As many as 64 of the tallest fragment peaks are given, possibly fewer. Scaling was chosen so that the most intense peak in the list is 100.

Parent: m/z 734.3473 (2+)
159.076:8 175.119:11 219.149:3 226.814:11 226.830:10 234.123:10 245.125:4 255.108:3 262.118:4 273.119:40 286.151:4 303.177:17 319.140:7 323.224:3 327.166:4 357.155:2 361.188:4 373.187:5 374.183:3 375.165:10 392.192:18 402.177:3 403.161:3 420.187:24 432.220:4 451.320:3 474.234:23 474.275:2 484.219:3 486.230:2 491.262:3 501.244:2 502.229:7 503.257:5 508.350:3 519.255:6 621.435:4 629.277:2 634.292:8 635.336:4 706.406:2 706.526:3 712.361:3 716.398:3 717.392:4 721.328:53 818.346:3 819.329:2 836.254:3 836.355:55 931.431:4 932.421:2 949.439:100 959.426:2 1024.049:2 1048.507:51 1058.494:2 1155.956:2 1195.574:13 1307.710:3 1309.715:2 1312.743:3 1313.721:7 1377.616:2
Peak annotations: y8 949.439; y7 836.355; y6 721.328; y9 1048.507; b3 273.119; b4 420.187; a4 392.192; y2 303.177; y10 1195.574; y1 175.119; int. NF-CO 234.123; b2 159.076; y5 634.292; int. GNF 319.140; b5-NH3 502.229; b5 519.255; y4 503.257; y8-H2O 931.431; int. NF 262.118; y3 432.220; y2-NH3 286.151; a3 245.125; int. NFV 361.188; b4-H2O 402.177; b3-H2O 255.108; a5 491.262; b4-NH3 403.161; y7-H2O 818.346; y4-NH3 486.230; y8-NH3 932.421; y7-NH3 819.329; b5-H2O 501.244
Match: TGNFVIDSMAEQR
How sure: 99%
Other candidates: none found
Modifications: none; Calculated monoisotopic mass: 1466.6824 Da; Precursor error: -1.6 ppm; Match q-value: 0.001; Source protein: CTP synthase (pyrG, Q6MPP0); Species: Bdellovibrio bacteriovorus; Order not shown by the fragments: T1-G2

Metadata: Peptides were produced with trypsin as the protease. The peptides were measured on Orbitrap Fusion Lumos.